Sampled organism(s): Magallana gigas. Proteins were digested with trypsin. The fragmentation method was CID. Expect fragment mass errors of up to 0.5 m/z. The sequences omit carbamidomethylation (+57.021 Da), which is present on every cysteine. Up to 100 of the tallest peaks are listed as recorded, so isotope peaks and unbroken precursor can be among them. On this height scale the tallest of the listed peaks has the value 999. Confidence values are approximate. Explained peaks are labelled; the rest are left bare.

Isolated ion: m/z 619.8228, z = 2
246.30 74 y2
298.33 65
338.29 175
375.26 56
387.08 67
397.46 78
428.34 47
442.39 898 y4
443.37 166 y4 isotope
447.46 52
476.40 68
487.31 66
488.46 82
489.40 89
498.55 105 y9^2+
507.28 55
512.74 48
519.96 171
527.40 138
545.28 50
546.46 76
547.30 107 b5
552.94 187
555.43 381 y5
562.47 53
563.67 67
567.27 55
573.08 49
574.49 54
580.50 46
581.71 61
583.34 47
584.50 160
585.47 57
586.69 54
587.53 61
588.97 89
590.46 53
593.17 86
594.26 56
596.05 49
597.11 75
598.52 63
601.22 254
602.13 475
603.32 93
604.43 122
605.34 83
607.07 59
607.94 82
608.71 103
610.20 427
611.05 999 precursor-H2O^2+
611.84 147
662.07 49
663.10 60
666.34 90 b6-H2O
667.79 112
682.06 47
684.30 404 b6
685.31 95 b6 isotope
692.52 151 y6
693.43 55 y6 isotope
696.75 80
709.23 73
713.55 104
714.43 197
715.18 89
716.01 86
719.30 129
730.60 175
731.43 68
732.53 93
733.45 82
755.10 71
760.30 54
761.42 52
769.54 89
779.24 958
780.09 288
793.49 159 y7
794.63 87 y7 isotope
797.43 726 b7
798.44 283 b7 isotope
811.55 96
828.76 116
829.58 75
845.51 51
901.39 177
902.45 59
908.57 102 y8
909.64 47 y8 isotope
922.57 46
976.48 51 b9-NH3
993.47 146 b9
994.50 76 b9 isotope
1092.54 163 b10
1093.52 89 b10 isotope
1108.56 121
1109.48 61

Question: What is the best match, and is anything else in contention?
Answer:
#1 (ac)-SNSDTHIPVVK 99%

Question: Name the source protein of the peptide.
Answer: non-specific serine/threonine protein kinase (A0A8W8I6P8), residues 2 to 12; the same sequence is also encoded elsewhere (other genes: 1).